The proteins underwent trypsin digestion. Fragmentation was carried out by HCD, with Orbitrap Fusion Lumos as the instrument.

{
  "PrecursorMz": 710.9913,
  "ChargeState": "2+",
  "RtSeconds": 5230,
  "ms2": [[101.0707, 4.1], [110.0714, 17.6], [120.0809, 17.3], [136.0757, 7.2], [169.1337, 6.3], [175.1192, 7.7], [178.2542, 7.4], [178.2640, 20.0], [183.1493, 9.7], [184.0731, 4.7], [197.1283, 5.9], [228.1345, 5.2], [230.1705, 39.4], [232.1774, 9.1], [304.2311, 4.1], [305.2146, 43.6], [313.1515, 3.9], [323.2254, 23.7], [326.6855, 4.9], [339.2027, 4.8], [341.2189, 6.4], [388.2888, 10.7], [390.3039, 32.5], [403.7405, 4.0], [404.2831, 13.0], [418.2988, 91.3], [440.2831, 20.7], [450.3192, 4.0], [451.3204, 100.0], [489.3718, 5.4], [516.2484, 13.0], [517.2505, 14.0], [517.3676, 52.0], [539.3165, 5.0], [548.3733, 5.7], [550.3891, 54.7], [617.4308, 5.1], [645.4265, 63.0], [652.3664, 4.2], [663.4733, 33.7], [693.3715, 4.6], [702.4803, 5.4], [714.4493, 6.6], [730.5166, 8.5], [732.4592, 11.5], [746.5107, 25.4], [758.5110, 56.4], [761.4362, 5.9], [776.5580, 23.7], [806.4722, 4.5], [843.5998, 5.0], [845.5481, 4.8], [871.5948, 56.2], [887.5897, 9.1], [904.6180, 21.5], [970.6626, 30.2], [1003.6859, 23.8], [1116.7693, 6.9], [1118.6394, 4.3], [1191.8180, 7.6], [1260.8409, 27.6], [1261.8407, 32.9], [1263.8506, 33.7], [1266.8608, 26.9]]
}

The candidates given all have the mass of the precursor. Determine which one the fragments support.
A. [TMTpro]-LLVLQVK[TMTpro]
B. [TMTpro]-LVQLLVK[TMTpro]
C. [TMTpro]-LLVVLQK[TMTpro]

B
For the b and y ions, the match counts are 6 for A, 12 for B and 4 for C.

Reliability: 0.99
Peak assignments:
mz,ion
451.3204,y1+
550.3891,y2+
663.4733,y3+
776.5580,y4+
904.6180,y5+
1003.6859,y6+
418.2988,b1+
517.3676,b2+
645.4265,b3+
758.5110,b4+
871.5948,b5+
970.6626,b6+
887.5897,y5-NH3+
390.3039,a1+
489.3718,a2+
617.4308,a3+
730.5166,a4+
843.5998,a5+
702.4803,parent-NH3++
228.1345,int(VQ)
341.2189,int(VQL)
101.0707,imm. Q
305.2146,tag ion